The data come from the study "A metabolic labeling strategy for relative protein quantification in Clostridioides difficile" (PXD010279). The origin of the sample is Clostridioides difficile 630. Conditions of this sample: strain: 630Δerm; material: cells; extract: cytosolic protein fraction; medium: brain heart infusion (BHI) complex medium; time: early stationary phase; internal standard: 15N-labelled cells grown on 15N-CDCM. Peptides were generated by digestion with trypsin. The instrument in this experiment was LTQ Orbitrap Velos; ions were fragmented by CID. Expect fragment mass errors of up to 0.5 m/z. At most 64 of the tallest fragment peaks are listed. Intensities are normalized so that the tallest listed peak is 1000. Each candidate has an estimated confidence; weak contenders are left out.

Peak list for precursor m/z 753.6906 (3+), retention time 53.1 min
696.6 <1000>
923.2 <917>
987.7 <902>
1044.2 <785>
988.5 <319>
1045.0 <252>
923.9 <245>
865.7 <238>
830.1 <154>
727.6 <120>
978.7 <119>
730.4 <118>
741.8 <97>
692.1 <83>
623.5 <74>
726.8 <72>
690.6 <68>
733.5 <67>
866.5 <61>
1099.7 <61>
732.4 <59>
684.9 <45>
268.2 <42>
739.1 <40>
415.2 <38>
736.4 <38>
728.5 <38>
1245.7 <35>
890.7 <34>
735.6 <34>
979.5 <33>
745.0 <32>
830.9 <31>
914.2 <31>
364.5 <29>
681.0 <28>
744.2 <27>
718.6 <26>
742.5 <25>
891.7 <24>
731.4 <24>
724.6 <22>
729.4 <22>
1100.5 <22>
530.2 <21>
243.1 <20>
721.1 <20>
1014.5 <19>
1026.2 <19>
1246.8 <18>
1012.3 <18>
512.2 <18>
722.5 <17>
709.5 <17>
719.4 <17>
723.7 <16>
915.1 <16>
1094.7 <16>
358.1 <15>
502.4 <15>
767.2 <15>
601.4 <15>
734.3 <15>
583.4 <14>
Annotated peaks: {"y6": 727.6, "y7": 890.7, "y10": 1245.7, "y10^2": 623.5, "y11^2": 692.1, "y13^2": 830.1, "y14^2": 865.7, "y15^2": 923.2, "y16^2": 987.7, "y17^2": 1044.2, "y17^3": 696.6, "b4": 415.2, "b5": 530.2, "b9": 1014.5, "y16-H2O^2": 978.7, "b3-H2O": 268.2, "b7-H2O or y18^3": 730.4, "y6 iso1": 728.5, "y7 iso1": 891.7, "y10 iso1": 1246.8}
Putative peptide: ATLEDAM(ox)EHPEEYPQLTIR
Probability: 0.99
Lower-ranked matches: n/a
Formula: C97H151N25O35S; Theoretical neutral mass: 2258.0525 Da; Precursor mass error: -1.1 ppm; Bonds covered: 9 of 18; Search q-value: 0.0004; Protein's organism: Clostridioides difficile; Order taken from the database: A1-T2, M7-E8, P10-E12, P14-R19